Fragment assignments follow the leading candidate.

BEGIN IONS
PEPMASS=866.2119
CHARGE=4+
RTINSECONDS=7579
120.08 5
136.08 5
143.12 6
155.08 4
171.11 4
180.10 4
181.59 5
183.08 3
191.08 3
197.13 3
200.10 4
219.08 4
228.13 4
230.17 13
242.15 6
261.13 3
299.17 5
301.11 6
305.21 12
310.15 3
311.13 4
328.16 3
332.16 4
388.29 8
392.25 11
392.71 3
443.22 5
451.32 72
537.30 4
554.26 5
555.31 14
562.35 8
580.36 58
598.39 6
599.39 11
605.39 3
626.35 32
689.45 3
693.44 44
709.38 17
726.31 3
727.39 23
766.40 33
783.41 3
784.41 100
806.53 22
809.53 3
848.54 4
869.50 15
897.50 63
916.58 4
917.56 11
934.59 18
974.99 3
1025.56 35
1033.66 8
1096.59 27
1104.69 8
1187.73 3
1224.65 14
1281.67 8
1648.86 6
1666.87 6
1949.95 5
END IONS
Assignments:
b5	784.41
y1	451.32
b6	897.50
y2	580.36
y3	693.44
b7	1025.56
b5-H2O	766.40
b3	626.35
b8	1096.59
b4	727.39
y4	806.53
y5	934.59
b4-H2O	709.38
a6	869.50
b9	1224.65
b2	555.31
whole tag	305.21
y5-NH3	917.56
b1	392.25
b10	1281.67
y2-H2O	562.35
y6	1033.66
y7	1104.69
b14	1666.87
b14-H2O	1648.86
int IQ	242.15
int GI-CO	143.12
int NDA	301.11
imm. Y	136.08
b17-NH3	1949.95
int GIQ	299.17
int TNIN	443.22
int M[+15.9949]A	219.08
int LM[+15.9949]A	332.16
int QA	200.10
int NI	228.13
int GI	171.11
y5-H2O	916.58
b2-H2O	537.30
int LM[+15.9949]	261.13
int M[+15.9949]A-CO	191.08
int QAQ	328.16
y8-CH4SO	1187.73
ID: [+304.2071]-SYATGIQAQGGTNINDAMLM[+15.9949]AVQLLEK[+304.2071]
Match probability: 0.55
Other contenders: [+304.2071]-SYATGIQAQGGTNINDAM[+15.9949]LMAVQLLEK[+304.2071] [0.45]
Localization is not certain.
Protein: Inter-alpha-trypsin inhibitor heavy chain H4 (ITIH4, Q3T052)
Residues: 340-366

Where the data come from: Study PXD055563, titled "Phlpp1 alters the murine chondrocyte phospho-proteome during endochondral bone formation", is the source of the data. Material from Mus musculus was analysed. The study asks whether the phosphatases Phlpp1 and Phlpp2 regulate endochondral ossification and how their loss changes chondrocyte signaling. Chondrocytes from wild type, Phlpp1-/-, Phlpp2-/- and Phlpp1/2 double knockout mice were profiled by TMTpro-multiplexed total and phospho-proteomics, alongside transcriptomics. Conditions of this sample: material: chondrocytes; extract: total protein (unenriched); fraction: 11. The digesting enzyme was trypsin. For these measurements the instrument was Orbitrap Fusion Lumos.